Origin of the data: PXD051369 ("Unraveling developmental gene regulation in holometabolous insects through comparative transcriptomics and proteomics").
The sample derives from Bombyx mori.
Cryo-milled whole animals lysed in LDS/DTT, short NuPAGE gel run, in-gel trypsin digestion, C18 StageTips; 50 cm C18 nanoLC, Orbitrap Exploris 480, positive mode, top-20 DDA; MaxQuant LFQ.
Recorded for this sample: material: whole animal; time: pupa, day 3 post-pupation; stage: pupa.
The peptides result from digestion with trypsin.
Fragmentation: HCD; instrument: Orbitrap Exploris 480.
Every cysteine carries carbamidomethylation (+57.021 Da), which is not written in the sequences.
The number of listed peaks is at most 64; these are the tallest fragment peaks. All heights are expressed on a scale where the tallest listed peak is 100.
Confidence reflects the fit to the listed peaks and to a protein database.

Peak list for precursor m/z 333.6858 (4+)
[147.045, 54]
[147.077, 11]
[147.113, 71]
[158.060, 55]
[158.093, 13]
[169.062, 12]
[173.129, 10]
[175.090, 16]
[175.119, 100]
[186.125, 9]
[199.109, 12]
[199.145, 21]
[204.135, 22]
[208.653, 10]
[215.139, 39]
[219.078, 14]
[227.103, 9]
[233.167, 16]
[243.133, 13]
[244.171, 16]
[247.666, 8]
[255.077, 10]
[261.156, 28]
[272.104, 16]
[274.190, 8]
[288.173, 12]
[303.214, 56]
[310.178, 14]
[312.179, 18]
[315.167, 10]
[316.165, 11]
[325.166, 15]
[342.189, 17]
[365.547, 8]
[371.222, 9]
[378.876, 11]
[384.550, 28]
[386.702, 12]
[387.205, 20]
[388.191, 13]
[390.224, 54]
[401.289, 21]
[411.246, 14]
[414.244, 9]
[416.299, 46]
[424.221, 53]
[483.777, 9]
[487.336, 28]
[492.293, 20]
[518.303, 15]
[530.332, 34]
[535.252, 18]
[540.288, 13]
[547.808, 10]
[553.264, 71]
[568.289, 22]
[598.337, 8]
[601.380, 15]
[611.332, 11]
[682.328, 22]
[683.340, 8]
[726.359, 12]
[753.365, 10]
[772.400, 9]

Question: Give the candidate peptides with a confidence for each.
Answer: YGQRPENALKR
Certainty: firm, 99%
Next best: none

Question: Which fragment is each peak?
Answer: 158.093 y(1)-17, 175.119 y(1), 208.653 y(3)^2+, 244.171 y(4)^2+, 303.214 y(2), 342.189 internal GQR, 390.224 y(10)^3+, 414.244 y(7)^2+, 416.299 y(3), 483.777 y(8)-17^2+, 487.336 y(4), 492.293 y(8)^2+, 547.808 y(9)-17^2+, 601.380 y(5)